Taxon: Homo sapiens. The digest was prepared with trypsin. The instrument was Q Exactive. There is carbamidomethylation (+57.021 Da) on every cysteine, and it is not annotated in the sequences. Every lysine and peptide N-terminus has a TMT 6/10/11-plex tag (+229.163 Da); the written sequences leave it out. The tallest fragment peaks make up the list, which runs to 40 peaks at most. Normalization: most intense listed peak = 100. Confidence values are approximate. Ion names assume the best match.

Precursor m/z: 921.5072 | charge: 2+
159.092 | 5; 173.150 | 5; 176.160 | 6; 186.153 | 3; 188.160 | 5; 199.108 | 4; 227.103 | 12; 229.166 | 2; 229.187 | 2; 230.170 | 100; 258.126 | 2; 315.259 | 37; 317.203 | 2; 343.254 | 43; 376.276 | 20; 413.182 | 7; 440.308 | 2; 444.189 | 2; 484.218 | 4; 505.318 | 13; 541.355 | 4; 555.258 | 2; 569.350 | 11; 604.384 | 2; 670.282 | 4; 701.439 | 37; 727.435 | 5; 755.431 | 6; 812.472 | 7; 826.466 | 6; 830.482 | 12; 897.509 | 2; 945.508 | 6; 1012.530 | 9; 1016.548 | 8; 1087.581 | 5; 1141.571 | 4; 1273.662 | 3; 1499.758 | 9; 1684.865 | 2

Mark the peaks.
376.276 -> y1 | 505.318 -> y2 | 604.384 -> y3 | 701.439 -> y4 | 830.482 -> y5 | 945.508 -> y6 | 1016.548 -> y7 | 1087.581 -> y8 | 1273.662 -> y9 | 1499.758 -> y11 | 343.254 -> b1 | 440.308 -> b2 | 569.350 -> b3 | 755.431 -> b4 | 826.466 -> b5 | 897.509 -> b6 | 1012.530 -> b7 | 1141.571 -> b8 | 812.472 -> y5-H2O | 315.259 -> a1 | 541.355 -> a3 | 727.435 -> a4 | 199.108 -> PE-CO internal | 227.103 -> PE internal | 258.126 -> WA internal | 413.182 -> PEW internal | 444.189 -> WAAD internal | 484.218 -> PEWA internal | 555.258 -> PEWAA internal | 670.282 -> PEWAAD internal | 159.092 -> immonium W | 230.170 -> intact tag

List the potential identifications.
LPEWAADEPVEK (prob. 0.99)